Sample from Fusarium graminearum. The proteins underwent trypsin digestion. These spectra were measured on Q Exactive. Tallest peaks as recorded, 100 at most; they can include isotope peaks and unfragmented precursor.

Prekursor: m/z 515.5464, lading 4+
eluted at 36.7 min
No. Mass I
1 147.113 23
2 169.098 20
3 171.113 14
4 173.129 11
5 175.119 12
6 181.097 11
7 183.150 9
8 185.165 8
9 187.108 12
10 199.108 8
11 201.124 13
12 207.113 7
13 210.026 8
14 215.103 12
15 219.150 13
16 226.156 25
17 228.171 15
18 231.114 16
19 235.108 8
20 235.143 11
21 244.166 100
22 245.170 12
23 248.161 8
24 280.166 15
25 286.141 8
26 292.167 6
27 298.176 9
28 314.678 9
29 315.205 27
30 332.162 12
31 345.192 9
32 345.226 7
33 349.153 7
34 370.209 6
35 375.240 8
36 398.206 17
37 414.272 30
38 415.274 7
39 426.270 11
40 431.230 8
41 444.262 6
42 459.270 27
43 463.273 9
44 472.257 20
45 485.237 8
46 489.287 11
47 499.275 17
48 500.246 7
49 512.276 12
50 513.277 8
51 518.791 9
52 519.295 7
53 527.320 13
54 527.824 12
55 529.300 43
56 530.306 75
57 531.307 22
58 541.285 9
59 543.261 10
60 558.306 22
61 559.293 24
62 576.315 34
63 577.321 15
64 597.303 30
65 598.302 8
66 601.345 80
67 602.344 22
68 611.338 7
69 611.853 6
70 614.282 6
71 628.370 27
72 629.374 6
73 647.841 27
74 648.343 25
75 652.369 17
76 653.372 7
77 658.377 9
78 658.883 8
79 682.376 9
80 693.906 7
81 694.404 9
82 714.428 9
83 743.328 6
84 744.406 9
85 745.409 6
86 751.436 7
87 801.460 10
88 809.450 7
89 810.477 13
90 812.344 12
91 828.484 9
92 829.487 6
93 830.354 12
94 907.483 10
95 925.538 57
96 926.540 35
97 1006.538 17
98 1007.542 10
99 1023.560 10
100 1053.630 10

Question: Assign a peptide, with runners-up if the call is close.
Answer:
* KVFNSPAYVKPTVVDVAPK - confident

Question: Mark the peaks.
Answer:
147.113,y1
169.098,internal-PA
171.113,internal-VA
173.129,internal-TV-CO
181.097,internal-PT-H2O
187.108,internal-VD-CO
199.108,internal-PT
201.124,internal-TV
207.113,internal-AY-CO
215.103,internal-VD
226.156,y2-H2O
228.171,b2
235.108,internal-AY
244.166,y2
245.170,y2 M+1
286.141,internal-DVA
298.176,y3-NH3
315.205,y3
332.162,internal-PAY
349.153,internal-FNS
375.240,b3
414.272,y4
415.274,y4 M+1
426.270,internal-VKPT
431.230,internal-PAYV
463.273,y9(2+)
472.257,b4-NH3
489.287,b4
512.276,y5-NH3
527.320,y10(2+)
527.824,y10(2+) M+1
529.300,y5
558.306,b5-H2O
559.293,b5-NH3
576.315,b5
577.321,b5 M+1
611.338,y17(3+)
628.370,y6
629.374,y6 M+1
693.906,y13(2+)
694.404,y13(2+) M+1
744.406,b7
745.409,b7 M+1
810.477,y8-H2O
828.484,y8
829.487,y8 M+1
925.538,y9
926.540,y9 M+1
1006.538,b9
1007.542,b9 M+1
1053.630,y10

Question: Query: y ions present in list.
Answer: y1, y2, y3, y4, y5, y6, y8, y9, y10, y13 and y17.

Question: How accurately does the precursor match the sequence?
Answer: Referenced to the computed m/z of 515.5451, the error is +2.5 ppm.

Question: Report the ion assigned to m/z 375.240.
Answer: m/z 375.240 is b3: the first 3 residues (KVF), charge 1+.

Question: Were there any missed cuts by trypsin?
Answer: Missed cleavage count: 1; located after K1.